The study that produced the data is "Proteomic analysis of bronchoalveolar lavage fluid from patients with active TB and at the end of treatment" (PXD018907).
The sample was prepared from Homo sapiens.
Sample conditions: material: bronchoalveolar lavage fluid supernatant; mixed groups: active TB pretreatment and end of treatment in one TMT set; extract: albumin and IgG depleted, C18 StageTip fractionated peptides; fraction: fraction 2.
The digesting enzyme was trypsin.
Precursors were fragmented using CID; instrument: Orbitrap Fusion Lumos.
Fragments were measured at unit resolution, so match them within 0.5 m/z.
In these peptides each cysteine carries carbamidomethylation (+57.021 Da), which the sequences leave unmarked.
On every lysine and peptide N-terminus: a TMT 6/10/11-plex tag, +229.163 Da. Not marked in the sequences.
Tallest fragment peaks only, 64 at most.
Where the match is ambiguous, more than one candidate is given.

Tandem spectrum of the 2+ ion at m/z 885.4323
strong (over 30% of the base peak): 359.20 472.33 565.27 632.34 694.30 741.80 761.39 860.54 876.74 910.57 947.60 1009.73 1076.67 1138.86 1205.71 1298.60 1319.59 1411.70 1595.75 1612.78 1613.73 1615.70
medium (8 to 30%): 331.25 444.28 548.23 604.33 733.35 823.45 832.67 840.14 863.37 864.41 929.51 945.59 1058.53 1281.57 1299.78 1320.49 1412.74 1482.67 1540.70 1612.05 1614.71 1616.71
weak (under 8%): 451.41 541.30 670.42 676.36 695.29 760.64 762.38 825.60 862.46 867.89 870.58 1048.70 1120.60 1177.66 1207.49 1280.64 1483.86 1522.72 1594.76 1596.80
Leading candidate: EICEVSEENYIR, probability 99%
Calculated mass: 1768.8505 Da
Error: -0.2 ppm
Bond coverage: 11 of 11
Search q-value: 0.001
Taxon: Homo sapiens
Order taken from the database: none
Ions assigned:
* 860.54 = b5
* 761.39 = b4
* 1298.60 = y10
* 1009.73 = y8
* 876.74 = parent-H2O^2
* 1411.70 = y11
* 1205.71 = b8
* 565.27 = y4
* 694.30 = y5
* 1076.67 = b7
* 910.57 = y7
* 359.20 = b1
* 1138.86 = y9
* 1319.59 = b9
* 947.60 = b6
* 472.33 = b2
* 632.34 = b3
* 1595.75 = b11
* 1482.67 = b10
* 733.35 = a4
* 1412.74 = y11 M+1
* 331.25 = a1
* 1058.53 = b7-H2O
* 832.67 = a5
* 823.45 = y6
* 1299.78 = y10 M+1
* 444.28 = a2
* 548.23 = y4-NH3
* 604.33 = a3
* 929.51 = b6-H2O
* 1320.49 = b9 M+1
* 1281.57 = y10-NH3
* 1483.86 = b10 M+1
* 1048.70 = a7
* 762.38 = b4 M+1
* 451.41 = y3
* 1596.80 = b11 M+1
* 676.36 = y5-H2O
* 1120.60 = y9-H2O
* 1177.66 = a8
* 1280.64 = y10-H2O
* 695.29 = y5 M+1